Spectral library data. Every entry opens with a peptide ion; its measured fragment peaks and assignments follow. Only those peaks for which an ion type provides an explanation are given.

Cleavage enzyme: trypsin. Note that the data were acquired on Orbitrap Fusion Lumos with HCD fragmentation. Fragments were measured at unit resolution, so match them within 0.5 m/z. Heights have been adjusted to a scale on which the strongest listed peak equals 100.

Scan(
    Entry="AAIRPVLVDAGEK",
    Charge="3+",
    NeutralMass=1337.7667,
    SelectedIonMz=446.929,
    mz=[255.3, 258.3, 276.2, 333.1, 404.3, 405.2, 519.3, 520.3, 542.6, 599.1, 608.5, 609.4, 618.4, 619.4, 634.6, 721.5, 722.4, 731.5, 927.6],
    rel_int=[15, 23, 10, 27, 46, 12, 64, 18, 14, 100, 74, 28, 46, 14, 67, 76, 43, 13, 13],
    label=["b(5)^2", "y(2)-H2O", "y(2)", "y(3)", "y(4)", "y(4) iso1", "y(5)", "y(5) iso1", "y(10)^2", "y(11)^2", "b(6)", "b(6) iso1", "y(6)", "y(6) iso1", "y(12)^2", "b(7)", "b(7) iso1", "y(7)", "y(9)"]
)
Conf.: near certain, 99%

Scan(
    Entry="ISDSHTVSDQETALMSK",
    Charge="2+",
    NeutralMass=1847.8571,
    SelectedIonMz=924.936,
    mz=[365.2, 414.3, 478.3, 512.3, 522.2, 540.3, 623.2, 641.3, 650.8, 722.4, 740.4, 767.5, 907.5, 908.4, 915.9, 1109.5, 1208.7, 1309.5, 1353.6, 1371.6, 1484.6],
    rel_int=[26, 25, 42, 45, 26, 68, 42, 98, 69, 42, 36, 51, 76, 34, 100, 86, 65, 56, 43, 38, 26],
    label=["y(3)", "b(8)^2", "y(4)", "a(5)", "b(5)-H2O", "b(5)", "b(6)-H2O", "b(6)", "b(12)^2", "b(7)-H2O", "b(7)", "y(14)^2", "y(8)", "y(8) iso1", "precursor-H2O^2", "y(10)", "y(11)", "y(12)", "b(13)-H2O", "b(13)", "b(14)"]
)
Conf.: very likely, 85%

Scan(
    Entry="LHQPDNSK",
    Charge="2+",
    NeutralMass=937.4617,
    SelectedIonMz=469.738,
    mz=[223.2, 234.1, 251.2, 330.2, 348.2, 361.3, 362.2, 379.3, 380.3, 413.4, 463.3, 464.3, 542.3, 560.3, 561.2, 591.3, 671.4, 672.3, 688.4, 689.4, 705.5, 825.5],
    rel_int=[21, 35, 100, 3, 15, 4, 6, 54, 9, 87, 10, 3, 10, 99, 29, 3, 95, 28, 32, 8, 3, 5],
    label=["a(2)", "y(2)", "b(2)", "y(3)-H2O", "y(3)", "b(3)-H2O", "b(3)-NH3", "b(3)", "b(3) iso1", "y(7)^2", "y(4)", "y(4) iso1", "y(5)-H2O", "y(5)", "y(5) iso1", "b(5)", "y(6)-NH3", "y(6)-NH3 iso1", "y(6)", "y(6) iso1", "b(6)", "y(7)"]
)
Conf.: near certain, 99%

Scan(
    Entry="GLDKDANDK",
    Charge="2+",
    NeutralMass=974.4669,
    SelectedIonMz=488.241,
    mz=[171.1, 244.2, 262.1, 286.2, 345.8, 376.2, 403.4, 414.4, 430.3, 447.3, 448.1, 460.0, 479.0, 529.3, 544.3, 562.3, 563.2, 600.4, 672.4, 673.4, 690.4, 691.4, 714.4, 787.4, 788.4, 805.4, 806.4, 829.4],
    rel_int=[24, 16, 14, 8, 23, 11, 53, 15, 6, 29, 7, 26, 63, 17, 18, 57, 17, 8, 8, 12, 40, 16, 8, 12, 16, 100, 44, 14],
    label=["b(2)", "y(2)-H2O", "y(2)", "b(3)", "y(6)^2", "y(3)", "y(7)^2", "b(4)", "y(4)-NH3", "y(4)", "y(4) iso1", "y(8)^2", "precursor-H2O^2", "b(5)", "y(5)-H2O", "y(5)", "y(5) iso1", "b(6)", "y(6)-H2O", "y(6)-NH3", "y(6)", "y(6) iso1", "b(7)", "y(7)-H2O", "y(7)-NH3", "y(7)", "y(7) iso1", "b(8)"]
)
Conf.: near certain, 99%